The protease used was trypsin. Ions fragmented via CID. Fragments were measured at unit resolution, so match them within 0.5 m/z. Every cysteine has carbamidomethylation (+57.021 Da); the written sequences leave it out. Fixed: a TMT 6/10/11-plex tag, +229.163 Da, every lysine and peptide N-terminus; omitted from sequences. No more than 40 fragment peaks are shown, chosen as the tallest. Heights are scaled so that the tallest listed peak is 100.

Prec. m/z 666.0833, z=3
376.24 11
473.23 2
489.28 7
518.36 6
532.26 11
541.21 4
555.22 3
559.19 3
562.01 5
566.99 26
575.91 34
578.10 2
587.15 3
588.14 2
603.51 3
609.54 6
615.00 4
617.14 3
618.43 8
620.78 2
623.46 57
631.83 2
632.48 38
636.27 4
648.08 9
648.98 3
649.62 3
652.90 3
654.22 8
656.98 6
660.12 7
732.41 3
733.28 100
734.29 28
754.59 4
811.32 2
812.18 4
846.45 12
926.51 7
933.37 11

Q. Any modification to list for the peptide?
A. None to report.

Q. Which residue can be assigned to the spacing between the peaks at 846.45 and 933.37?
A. That is a gap of 86.92, so it matches serine (S) (residue mass 87.03).

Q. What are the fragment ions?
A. y1 = 376.24 | y2 = 489.28 | y4 = 733.28 | y5 = 846.45 | y6 = 933.37 | b3 = 555.22 | b7 = 926.51 | b8(2+) = 532.26 | b9(2+) = 575.91 | b10(2+) = 632.48 | b9-18(2+) = 566.99 | b10-18(2+) = 623.46 | y4+i = 734.29

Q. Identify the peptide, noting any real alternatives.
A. LVLIGSNHSLPFLK (99%)